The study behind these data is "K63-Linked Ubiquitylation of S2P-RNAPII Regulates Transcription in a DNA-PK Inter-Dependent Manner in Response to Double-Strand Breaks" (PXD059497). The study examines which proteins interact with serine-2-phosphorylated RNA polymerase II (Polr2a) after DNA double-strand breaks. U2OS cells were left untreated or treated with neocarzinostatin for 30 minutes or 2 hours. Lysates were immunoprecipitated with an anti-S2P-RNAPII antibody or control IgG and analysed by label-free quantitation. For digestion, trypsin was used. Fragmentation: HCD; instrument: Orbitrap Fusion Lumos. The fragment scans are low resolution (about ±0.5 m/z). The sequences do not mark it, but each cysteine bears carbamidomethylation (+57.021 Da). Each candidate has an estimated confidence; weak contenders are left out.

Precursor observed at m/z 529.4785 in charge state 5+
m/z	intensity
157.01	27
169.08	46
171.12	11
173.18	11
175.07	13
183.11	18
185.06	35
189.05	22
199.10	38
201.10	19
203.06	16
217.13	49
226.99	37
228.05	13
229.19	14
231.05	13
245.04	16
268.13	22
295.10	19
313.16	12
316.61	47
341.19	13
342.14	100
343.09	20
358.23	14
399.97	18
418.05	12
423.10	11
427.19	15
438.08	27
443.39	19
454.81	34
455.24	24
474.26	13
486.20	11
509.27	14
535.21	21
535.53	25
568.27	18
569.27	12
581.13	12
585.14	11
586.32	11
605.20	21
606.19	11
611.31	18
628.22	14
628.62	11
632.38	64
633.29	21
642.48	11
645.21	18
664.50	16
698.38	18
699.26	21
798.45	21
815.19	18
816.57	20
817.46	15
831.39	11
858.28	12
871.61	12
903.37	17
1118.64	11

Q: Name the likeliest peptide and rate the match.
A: IMPEDIIINCSKDAKVPSPPPGHK
Chance of being right: 0.99

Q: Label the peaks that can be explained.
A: 171.12 y3(2+), 217.13 a2, 226.99 b2-18, 245.04 b2, 268.13 y5(2+), 316.61 y6(2+), 341.19 y3, 342.14 b3, 438.08 y4, 535.21 y5, 586.32 b5, 632.38 y6, 633.29 y6 13C, 699.26 b6, 798.45 y8-18, 816.57 y8